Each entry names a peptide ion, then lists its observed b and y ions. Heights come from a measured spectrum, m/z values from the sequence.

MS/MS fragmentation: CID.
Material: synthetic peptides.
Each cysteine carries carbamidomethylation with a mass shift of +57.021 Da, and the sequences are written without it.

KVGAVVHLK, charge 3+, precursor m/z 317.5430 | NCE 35
147.113 33 y1
199.132 27 y3²⁺
228.171 7 b2
248.666 47 y4²⁺
260.197 20 y2
298.200 13 y5²⁺
346.216 13 b7²⁺
356.229 20 b4
362.229 73 y7²⁺
397.256 53 y3
411.763 100 y8²⁺
455.298 20 b5
496.324 27 y4
595.393 7 y5

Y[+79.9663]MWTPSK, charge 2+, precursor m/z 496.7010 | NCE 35
147.113 2 y1
234.145 1 y2
331.198 41 y3
375.077 33 b2
432.245 51 y4
561.157 40 b3
618.325 100 y5
662.204 28 b4
749.365 3 y6
846.289 16 b6

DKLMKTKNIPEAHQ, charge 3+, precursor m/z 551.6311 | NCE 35
244.129 10 b2
284.135 4 y2
291.138 10 y5²⁺
347.680 1 y6²⁺
355.172 14 y3
357.213 11 b3
423.249 11 b7²⁺
468.749 2 y8²⁺
480.271 9 b8²⁺
484.215 4 y4
488.254 11 b4
519.272 8 y9²⁺
536.813 44 b9²⁺
581.268 100 y5
583.320 15 y10²⁺
585.339 9 b10²⁺
616.349 5 b5
648.840 43 y11²⁺
649.860 31 b11²⁺
685.379 6 b12²⁺
694.352 8 y6
705.382 100 y12²⁺
717.396 7 b6
753.909 71 b13²⁺
808.395 10 y7
845.491 4 b7
1037.537 2 y9
1072.618 4 b9

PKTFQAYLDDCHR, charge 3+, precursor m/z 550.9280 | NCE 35
175.119 3 y1
226.155 15 b2
236.608 7 y3²⁺
294.121 10 y4²⁺
312.178 5 y2
327.203 3 b3
351.635 7 y5²⁺
408.177 12 y6²⁺
418.719 5 b7²⁺
472.209 10 y3
474.271 3 b4
475.261 8 b8²⁺
489.709 8 y7²⁺
525.227 8 y8²⁺
532.774 10 b9²⁺
587.235 12 y4
589.256 7 y9²⁺
590.288 5 b10²⁺
602.330 3 b5
662.791 18 y10²⁺
673.367 10 b6
702.262 45 y5
713.314 100 y11²⁺
738.832 3 b12²⁺
777.362 17 y12²⁺
815.346 23 y6
836.430 8 b7
949.514 3 b8
978.410 7 y7
1049.447 5 y8
1064.541 3 b9
1179.568 2 b10

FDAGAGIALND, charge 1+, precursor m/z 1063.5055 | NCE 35
432.209 6 y4
519.220 5 b6
545.293 28 y5
602.314 18 y6
632.304 65 b7
673.352 8 y7
703.341 63 b8
730.373 26 y8
801.410 29 y9
816.425 100 b9
916.437 6 y10
930.468 71 b10

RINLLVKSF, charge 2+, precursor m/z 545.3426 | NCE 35
166.086 7 y1
249.163 1 b4²⁺
253.118 19 y2
355.240 1 b6²⁺
381.213 23 y3
419.287 3 b7²⁺
462.803 64 b8²⁺
467.292 3 y8²⁺
480.282 8 y4
497.319 6 b4
593.366 3 y5
610.404 29 b5
709.472 100 b6
837.567 48 b7
924.599 5 b8

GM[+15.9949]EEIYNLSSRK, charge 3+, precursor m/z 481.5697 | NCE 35
205.064 5 b2
334.107 2 b3
352.706 1 y6²⁺
434.238 8 y7²⁺
463.149 8 b4
490.780 5 y8²⁺
555.301 10 y9²⁺
619.822 100 y10²⁺

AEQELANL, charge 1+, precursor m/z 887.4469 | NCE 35
329.146 4 b3
430.266 5 y4
458.188 9 b4
559.309 3 y5
571.272 43 b5
642.309 100 b6
687.367 14 y6
756.352 60 b7
816.410 2 y7

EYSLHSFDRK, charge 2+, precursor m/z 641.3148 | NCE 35
293.113 5 b2
303.214 43 y2
380.145 7 b3
395.204 15 y6²⁺
418.241 5 y3
451.746 9 y7²⁺
493.229 2 b4
495.262 32 y8²⁺
565.309 17 y4
568.262 95 b9²⁺
576.793 100 y9²⁺
630.288 21 b5
652.341 58 y5
717.320 11 b6
789.400 58 y6
864.389 3 b7
902.484 9 y7
979.416 42 b8
989.516 13 y8
1135.517 9 b9
1152.580 1 y9

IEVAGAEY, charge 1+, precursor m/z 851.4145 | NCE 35
311.124 5 y2
342.202 3 b3
382.161 3 y3
413.239 5 b4
439.182 4 y4
470.261 6 b5
510.219 19 y5
541.298 38 b6
609.288 24 y6
670.341 100 b7

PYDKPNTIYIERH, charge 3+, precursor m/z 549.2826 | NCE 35
156.077 2 y1
261.123 4 b2
277.656 3 y4²⁺
312.178 8 y2
358.174 2 b6²⁺
359.188 14 y5²⁺
376.150 6 b3
408.698 3 b7²⁺
415.730 2 y6²⁺
441.220 16 y3
465.240 10 b8²⁺
466.253 7 y7²⁺
504.245 37 b4
523.275 3 y8²⁺
554.305 16 y4
571.801 6 y9²⁺
603.314 2 b10²⁺
635.849 5 y10²⁺
667.835 2 b11²⁺
693.362 40 y11²⁺
715.341 4 b6
717.368 100 y5
745.886 48 b12²⁺
774.894 29 y12²⁺
816.389 5 b7
830.452 4 y6
929.473 5 b8
931.500 2 y7
1092.536 1 b9
1142.595 2 y9